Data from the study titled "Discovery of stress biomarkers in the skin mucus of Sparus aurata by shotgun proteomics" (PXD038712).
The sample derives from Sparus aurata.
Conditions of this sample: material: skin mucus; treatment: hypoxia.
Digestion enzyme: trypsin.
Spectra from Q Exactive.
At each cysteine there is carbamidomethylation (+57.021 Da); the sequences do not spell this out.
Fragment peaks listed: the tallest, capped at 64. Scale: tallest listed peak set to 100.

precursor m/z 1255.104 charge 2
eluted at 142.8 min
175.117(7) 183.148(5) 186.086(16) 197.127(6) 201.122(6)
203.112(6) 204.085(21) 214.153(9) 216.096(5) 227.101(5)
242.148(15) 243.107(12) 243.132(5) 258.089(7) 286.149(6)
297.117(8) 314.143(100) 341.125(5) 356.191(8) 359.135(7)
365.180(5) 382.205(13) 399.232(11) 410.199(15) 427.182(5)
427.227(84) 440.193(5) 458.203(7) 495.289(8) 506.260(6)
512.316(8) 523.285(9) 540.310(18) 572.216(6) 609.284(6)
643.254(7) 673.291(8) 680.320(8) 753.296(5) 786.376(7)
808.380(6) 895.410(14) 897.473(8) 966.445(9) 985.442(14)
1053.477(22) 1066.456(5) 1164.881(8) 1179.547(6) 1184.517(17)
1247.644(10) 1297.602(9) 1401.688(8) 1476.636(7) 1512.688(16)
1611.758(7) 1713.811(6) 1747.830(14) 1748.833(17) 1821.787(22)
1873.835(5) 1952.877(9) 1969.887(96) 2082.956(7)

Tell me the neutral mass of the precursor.
Applying (m/z − 1.00728) × 2 yields 2508.193 Da.

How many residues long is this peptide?
Length: 23 residues.

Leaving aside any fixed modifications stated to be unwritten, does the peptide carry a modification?
No reportable modification.

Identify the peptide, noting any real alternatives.
ANQIIPCTVSQLMSASQADEAFK
Reliability: 98%
Next best: -

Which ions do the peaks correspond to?
b2+ at 186.086, TV internal at 201.122, QI-CO internal at 214.153, SQ internal at 216.096, QI internal at 242.148, NQ internal at 243.107, PC internal at 258.089, a3+ at 286.149, b3-NH3+ at 297.117, b3+ at 314.143, PCT-H2O internal at 341.125, NQI internal at 356.191, PCT internal at 359.135, a4+ at 399.232, b4-NH3+ at 410.199, b4+ at 427.227, PCTV internal at 458.203, a5+ at 512.316, b5-NH3+ at 523.285, b5+ at 540.310, y5+ at 609.284, PCTVSQ internal at 673.291, y6+ at 680.320, y7+ at 808.380, y8+ at 895.410, y9+ at 966.445, y18++ at 985.442, y10+ at 1053.477, y11+ at 1184.517, y12+ at 1297.602, y14+ at 1512.688, y15+ at 1611.758, y18+ at 1969.887, y19+ at 2082.956

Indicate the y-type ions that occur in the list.
y5, y6, y7, y8, y9, y10, y11, y12, y14, y15, y18 and y19.

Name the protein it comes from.
Replication protein A2 (RPA2, A0A671WSJ4), residues 40 to 62.